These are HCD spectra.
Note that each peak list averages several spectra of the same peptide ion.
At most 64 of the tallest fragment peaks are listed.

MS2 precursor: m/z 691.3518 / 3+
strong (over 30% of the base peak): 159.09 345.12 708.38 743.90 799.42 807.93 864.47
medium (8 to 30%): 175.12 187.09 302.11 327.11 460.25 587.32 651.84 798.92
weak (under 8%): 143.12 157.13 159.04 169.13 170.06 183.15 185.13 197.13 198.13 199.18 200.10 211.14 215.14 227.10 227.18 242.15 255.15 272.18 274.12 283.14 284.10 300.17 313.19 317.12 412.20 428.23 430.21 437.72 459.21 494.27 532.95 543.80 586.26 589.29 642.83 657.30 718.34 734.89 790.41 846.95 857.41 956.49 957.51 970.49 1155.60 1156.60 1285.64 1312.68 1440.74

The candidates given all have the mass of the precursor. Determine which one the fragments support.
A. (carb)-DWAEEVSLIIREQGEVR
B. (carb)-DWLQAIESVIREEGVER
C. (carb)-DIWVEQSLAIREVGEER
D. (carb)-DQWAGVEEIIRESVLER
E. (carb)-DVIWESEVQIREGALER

Select B ((carb)-DWLQAIESVIREEGVER). The counts of b and y ions that match are 6 for A, 18 for B, 8 for C, 3 for D and 3 for E.

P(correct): 0.99
Peak labels: 175.12 = y1 | 460.25 = y4 | 589.29 = y5 | 718.34 = y6 | 437.72 = y7^2 | 494.27 = y8^2 | 543.80 = y9^2 | 587.32 = y10^2 | 651.84 = y11^2 | 708.38 = y12^2 | 743.90 = y13^2 | 807.93 = y14^2 | 864.47 = y15^2 | 957.51 = y16^2 | 159.04 = b1 | 345.12 = b2 | 586.26 = b4 | 657.30 = b5 | 857.41 = y7-17 | 970.49 = y8-17 | 1156.60 = y10-17 | 1285.64 = y11-17 | 642.83 = y11-18^2 | 734.89 = y13-18^2 | 798.92 = y14-18^2 | 799.42 = y14-17^2 | 327.11 = b2-18 | 317.12 = a2 | 430.21 = a3 | 157.13 = internal-AI-28 | 185.13 = internal-AI | 200.10 = internal-QA | 242.15 = internal-LQ | 272.18 = internal-WL-28 | 300.17 = internal-WL | 313.19 = internal-LQA | 428.23 = internal-WLQ | 159.09 = imm. W